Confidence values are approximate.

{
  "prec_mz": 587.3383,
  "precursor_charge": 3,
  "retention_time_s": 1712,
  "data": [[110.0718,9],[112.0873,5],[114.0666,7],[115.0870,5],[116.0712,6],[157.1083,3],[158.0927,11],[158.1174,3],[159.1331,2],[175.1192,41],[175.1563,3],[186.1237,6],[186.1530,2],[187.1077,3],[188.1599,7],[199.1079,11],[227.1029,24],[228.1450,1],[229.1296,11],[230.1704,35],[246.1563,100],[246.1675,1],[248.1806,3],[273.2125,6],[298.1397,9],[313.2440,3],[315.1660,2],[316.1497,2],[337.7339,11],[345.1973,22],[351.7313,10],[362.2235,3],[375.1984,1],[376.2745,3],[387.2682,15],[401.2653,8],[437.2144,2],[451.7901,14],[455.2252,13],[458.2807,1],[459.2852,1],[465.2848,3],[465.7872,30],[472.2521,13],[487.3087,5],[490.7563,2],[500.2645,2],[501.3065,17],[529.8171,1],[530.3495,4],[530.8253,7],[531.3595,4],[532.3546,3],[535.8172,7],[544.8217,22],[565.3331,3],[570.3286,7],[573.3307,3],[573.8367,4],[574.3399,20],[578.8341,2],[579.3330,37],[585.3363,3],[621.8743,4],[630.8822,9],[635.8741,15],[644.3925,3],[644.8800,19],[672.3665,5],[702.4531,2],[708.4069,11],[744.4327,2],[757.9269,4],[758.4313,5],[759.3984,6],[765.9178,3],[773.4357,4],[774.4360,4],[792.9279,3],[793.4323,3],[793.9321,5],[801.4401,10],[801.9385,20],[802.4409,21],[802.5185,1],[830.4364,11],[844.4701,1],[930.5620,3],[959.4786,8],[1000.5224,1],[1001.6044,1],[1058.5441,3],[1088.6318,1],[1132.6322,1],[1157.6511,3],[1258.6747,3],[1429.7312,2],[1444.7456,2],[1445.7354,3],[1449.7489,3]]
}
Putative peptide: (tmt)-DK(tmt)VEASSLPEAR
Confidence in the match: 99%
Calculated monoisotopic mass: 1758.9882 Da; Bonds covered: 11 of 11; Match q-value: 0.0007
What each peak is:
| m/z | ion |
|---|---|
| 112.0873 | imm R-NH3 |
| 157.1083 | y1-H2O |
| 158.0927 | y1-NH3 |
| 175.1192 | y1 |
| 199.1079 | int(PE-CO) |
| 227.1029 | int(PE) |
| 228.1450 | y2-H2O |
| 229.1296 | y2-NH3 |
| 230.1704 | tag ion |
| 246.1563 | y2 |
| 298.1397 | int(PEA) |
| 345.1973 | b1 |
| 351.7313 | b2++ |
| 375.1984 | y3 |
| 401.2653 | b3++ |
| 455.2252 | y4-NH3 |
| 465.7872 | b4++ |
| 472.2521 | y4 |
| 501.3065 | b5++ |
| 535.8172 | b6-H2O++ |
| 544.8217 | b6++ |
| 579.3330 | b7-H2O++ |
| 585.3363 | y5 |
| 635.8741 | b8-H2O++ |
| 644.8800 | b8++ |
| 672.3665 | y6 |
| 702.4531 | b2 |
| 708.4069 | y11++ |
| 757.9269 | b10++ |
| 758.4313 | b10++ 13C |
| 759.3984 | y7 |
| 830.4364 | y8 |
| 930.5620 | b4 |
| 959.4786 | y9 |
| 1001.6044 | b5 |
| 1058.5441 | y10 |
| 1088.6318 | b6 |
| 1157.6511 | b7-H2O |

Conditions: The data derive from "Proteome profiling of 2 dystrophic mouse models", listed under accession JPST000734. This one is from Mus musculus. The sample: strain: C57BL/6 background; material: tibialis anterior muscle; health: mixed: healthy and Duchenne muscular dystrophy models; time: 16 weeks of age; multiplexed genotypes: wild type, mdx, mdx52 (3 mice each); fraction: IEF fraction 55. enzyme=trypsin. The measurements used Q Exactive as the mass spectrometer and HCD for fragmentation.